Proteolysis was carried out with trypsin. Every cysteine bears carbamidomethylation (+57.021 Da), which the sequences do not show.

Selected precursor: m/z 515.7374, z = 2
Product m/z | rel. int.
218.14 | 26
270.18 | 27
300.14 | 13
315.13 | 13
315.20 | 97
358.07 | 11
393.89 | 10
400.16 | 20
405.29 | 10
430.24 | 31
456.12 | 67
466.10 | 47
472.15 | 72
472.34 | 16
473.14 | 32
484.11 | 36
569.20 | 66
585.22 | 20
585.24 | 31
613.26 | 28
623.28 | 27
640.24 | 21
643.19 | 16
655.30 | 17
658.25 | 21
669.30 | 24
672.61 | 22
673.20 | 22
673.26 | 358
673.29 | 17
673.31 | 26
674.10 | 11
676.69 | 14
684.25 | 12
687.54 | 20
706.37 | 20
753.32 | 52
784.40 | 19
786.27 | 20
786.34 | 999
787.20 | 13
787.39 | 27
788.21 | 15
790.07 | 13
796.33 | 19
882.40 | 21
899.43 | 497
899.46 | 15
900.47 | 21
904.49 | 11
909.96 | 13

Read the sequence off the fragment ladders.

The 2+ precursor ion, m/z 515.7374, has neutral mass 1029.460 Da.

y ladder, starting at 19.018 for water plus a proton, read from the C-terminus:
y? 315.20: +296.18 = a gap, not read here
y? 430.24: +115.04 = D
y? 673.26: +243.02 = Y(+79.97)
y? 786.34: +113.08 = L/I
y? 899.43: +113.09 = L/I
Interval from the last y ion to the full peptide (MH+): 131.04 = M

So far the sequence reads MLLY[+79.9663]D[296.18 Da], with masses in place of the unread parts. L = Leu or Ile.

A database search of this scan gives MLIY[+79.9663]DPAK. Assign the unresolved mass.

296.18 = PAK (calculated 296.185)
Peptide mass: 1029.461 Da (calculated).

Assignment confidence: confident, 99%
Labelled peaks: 315.20 [y3 +PAK], 430.24 [y4 +D], 673.26 [y5 +Y[+79.9663]], 786.34 [y6 +I], 899.43 [y7 +L], 882.40 [y7-NH3], 456.12 [internal-Y[+79.9663]DP], 472.15 [internal-IY[+79.9663]D], 569.20 [internal-IY[+79.9663]DP], 585.24 [internal-LIY[+79.9663]D]